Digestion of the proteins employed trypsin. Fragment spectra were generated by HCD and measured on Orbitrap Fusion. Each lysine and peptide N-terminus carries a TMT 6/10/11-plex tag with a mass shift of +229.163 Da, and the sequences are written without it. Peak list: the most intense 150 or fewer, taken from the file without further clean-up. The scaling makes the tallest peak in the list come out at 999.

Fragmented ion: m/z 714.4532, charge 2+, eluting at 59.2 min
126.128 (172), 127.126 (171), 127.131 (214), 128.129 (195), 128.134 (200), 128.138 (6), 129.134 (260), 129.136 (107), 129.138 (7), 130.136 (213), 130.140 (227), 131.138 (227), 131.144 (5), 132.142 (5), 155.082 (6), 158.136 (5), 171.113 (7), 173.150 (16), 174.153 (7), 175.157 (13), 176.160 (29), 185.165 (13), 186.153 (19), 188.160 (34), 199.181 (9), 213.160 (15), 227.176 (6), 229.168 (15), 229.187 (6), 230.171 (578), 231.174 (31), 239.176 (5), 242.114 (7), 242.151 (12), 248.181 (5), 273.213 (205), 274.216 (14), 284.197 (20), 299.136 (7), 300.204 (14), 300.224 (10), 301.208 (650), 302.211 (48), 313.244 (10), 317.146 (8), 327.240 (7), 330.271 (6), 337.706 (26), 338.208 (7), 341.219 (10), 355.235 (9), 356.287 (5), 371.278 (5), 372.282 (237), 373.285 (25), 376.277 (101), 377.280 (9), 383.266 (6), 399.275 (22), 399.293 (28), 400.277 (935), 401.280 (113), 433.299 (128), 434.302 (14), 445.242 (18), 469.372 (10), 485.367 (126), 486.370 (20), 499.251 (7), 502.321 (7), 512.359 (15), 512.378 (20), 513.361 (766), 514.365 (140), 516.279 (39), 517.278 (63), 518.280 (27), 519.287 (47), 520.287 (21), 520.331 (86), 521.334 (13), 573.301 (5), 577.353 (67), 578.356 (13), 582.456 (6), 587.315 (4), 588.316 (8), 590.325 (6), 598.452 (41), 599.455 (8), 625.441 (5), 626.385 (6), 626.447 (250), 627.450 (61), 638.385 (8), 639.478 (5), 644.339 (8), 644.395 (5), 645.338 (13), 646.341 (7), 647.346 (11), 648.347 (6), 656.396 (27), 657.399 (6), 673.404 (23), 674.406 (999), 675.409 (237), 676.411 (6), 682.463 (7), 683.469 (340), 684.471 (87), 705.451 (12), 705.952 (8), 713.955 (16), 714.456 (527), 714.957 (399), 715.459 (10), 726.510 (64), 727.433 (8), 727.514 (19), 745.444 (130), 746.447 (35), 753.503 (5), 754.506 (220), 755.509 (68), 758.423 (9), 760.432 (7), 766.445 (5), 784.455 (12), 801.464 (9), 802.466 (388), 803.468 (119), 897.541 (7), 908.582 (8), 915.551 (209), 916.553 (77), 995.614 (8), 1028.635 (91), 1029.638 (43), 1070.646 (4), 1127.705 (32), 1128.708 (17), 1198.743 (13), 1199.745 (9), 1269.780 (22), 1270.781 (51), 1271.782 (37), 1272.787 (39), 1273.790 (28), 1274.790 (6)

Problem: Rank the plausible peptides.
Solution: AVIIGAPGSGK
Confidence: very strong, 99%

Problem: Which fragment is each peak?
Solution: 674.41 -> y(5)+, 400.28 -> b(2)+, 513.36 -> b(3)+, 301.21 -> b(1)+, 230.17 -> tag ion, 714.46 -> precursor++, 714.96 -> precursor++ isotope, 802.47 -> y(7)+, 683.47 -> b(5)+, 129.13 -> reporter ion, 626.45 -> b(4)+, 372.28 -> a(2)+, 675.41 -> y(5)+ isotope, 131.14 -> reporter ion, 130.14 -> reporter ion, 754.51 -> b(6)+, 127.13 -> reporter ion, 130.14 -> reporter ion, 915.55 -> y(8)+, 273.21 -> a(1)+, 128.13 -> reporter ion, 128.13 -> reporter ion, 126.13 -> reporter ion, 127.13 -> reporter ion, 514.37 -> b(3)+ isotope, 745.44 -> y(6)+, 433.30 -> y(2)+, 485.37 -> a(3)+, 803.47 -> y(7)+ isotope, 401.28 -> b(2)+ isotope, 129.14 -> reporter ion, 376.28 -> y(1)+, 1028.64 -> y(9)+, 684.47 -> b(5)+ isotope, 520.33 -> y(3)+, 916.55 -> y(8)+ isotope, 755.51 -> b(6)+ isotope, 577.35 -> y(4)+, 726.51 -> a(6)+, 627.45 -> b(4)+ isotope, 302.21 -> b(1)+ isotope, 1029.64 -> y(9)+ isotope, 598.45 -> a(4)+, 746.45 -> y(6)+ isotope, 1127.71 -> y(10)+, 231.17 -> tag ion isotope, 656.40 -> y(5)-H2O+, 337.71 -> y(5)++, 373.29 -> a(2)+ isotope, 486.37 -> a(3)+ isotope, 284.20 -> int IIG, 727.51 -> a(6)+ isotope, 1128.71 -> y(10)+ isotope, 213.16 -> int VI, 434.30 -> y(2)+ isotope, 274.22 -> a(1)+ isotope, 578.36 -> y(4)+ isotope, 185.17 -> int VI-CO, 521.33 -> y(3)+ isotope, 242.15 -> int IGA, 705.45 -> precursor-H2O++, 784.46 -> y(7)-H2O+, 715.46 -> precursor++ 2nd isotope, 377.28 -> y(1)+ isotope, 199.18 -> int II-CO, 355.24 -> int IIGA, 599.46 -> a(4)+ isotope, 727.43 -> y(6)-H2O+, 908.58 -> b(8)+, 705.95 -> precursor-H2O++ isotope, 995.61 -> b(9)+, 338.21 -> y(5)++ isotope, 242.11 -> int PGS, 299.14 -> int PGSG, 171.11 -> int IG, 502.32 -> y(3)-H2O+, 129.14 -> reporter ion, 897.54 -> y(8)-H2O+, 227.18 -> int II, 657.40 -> y(5)-H2O+ isotope, 676.41 -> y(5)+ 2nd isotope, 383.27 -> int VIIG, 155.08 -> int PG, 128.14 -> reporter ion, 132.14 -> reporter ion isotope, 131.14 -> reporter ion

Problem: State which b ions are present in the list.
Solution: b1, b2, b3, b4, b5, b6, b8 and b9.

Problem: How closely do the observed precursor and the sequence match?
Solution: The m/z should be 714.4529 in theory, so the error is +0.4 ppm.

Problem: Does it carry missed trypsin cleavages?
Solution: None.